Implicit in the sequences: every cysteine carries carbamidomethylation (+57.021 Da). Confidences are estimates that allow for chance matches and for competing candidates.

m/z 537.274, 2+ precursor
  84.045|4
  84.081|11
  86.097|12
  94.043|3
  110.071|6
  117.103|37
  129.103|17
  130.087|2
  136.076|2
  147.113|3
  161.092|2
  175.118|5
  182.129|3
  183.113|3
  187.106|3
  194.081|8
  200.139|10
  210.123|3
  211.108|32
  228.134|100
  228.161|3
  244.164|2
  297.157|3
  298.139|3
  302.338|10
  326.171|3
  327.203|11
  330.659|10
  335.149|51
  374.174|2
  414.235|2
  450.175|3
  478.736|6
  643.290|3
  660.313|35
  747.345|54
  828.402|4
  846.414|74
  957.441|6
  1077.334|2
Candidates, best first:
- VQVSPLDCR (almost certain, 99%)
PTMs: only the fixed ones
Calculated monoisotopic mass: 1072.5335 Da
Intensity explained: 78%
Organism: Giardia duodenalis
Residues whose order the peaks leave open: V1-Q2, P5-L6
Ions assigned: 84.045 = immonium Q-NH3, 86.097 = immonium L/I, 175.118 = y1, 187.106 = int VS, 200.139 = a2, 210.123 = b2-H2O, 211.108 = b2-NH3, 228.134 = b2, 326.171 = int PLD, 327.203 = b3, 330.659 = y5^2, 335.149 = y2, 374.174 = y6^2, 414.235 = b4, 450.175 = y3, 478.736 = y8-H2O^2, 643.290 = y5-NH3, 660.313 = y5, 747.345 = y6, 828.402 = y7-H2O, 846.414 = y7, 957.441 = y8-NH3

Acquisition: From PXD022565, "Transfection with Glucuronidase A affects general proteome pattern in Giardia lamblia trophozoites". The sample was taken from Giardia duodenalis assemblage B. The sample: strain: WBC6; material: trophozoites; genotype: wild type (untransfected); medium: modified TYI-S-33. enzyme=trypsin. Instrument: Q Exactive HF (fragmentation by HCD).